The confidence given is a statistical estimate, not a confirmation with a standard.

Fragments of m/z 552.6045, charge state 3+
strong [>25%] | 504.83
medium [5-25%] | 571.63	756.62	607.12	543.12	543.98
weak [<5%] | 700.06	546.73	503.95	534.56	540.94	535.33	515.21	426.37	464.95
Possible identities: unassigned
Precursor neutral mass: 1654.792 Da

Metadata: Species sampled: Homo sapiens. Sample conditions: strain: BT474; material: isolated integrin-associated adhesion complexes. Measured on LTQ FT. Low-resolution MS/MS; allow 0.5 m/z on fragment masses.